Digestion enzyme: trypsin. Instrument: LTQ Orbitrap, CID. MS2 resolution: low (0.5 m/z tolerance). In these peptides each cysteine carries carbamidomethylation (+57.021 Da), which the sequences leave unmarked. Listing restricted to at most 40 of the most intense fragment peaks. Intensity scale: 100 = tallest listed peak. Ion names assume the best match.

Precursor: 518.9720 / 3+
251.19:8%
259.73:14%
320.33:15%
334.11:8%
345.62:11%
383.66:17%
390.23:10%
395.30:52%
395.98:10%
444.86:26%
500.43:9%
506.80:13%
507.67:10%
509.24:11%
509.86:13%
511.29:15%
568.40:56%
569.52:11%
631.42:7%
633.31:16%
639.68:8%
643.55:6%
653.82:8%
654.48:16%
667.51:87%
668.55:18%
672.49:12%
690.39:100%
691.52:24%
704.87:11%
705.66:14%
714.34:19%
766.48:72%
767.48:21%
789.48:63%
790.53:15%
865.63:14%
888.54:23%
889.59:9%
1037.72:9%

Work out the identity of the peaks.
690.39 [y6], 667.51 [b6], 766.48 [b7], 789.48 [y7], 568.40 [b5], 395.30 [y7++], 444.86 [y8++], 691.52 [y6 13C], 888.54 [y8], 767.48 [b7 13C], 668.55 [b6 13C], 633.31 [y5], 790.53 [y7 13C], 865.63 [b8], 259.73 [y4++], 704.87 [b13++], 569.52 [b5 13C], 390.23 [y3], 1037.72 [b10], 500.43 [y4-H2O], 889.59 [y8 13C], 631.42 [b12-H2O++], 643.55 [y12++]

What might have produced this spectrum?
{"RILQGVVVGDKNEK": "very strong, 99%"}

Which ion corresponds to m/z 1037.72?
m/z 1037.72: b10, the first 10 residues (RILQGVVVGD), charge 1+.

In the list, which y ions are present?
y3, y4, y5, y6, y7, y8 and y12.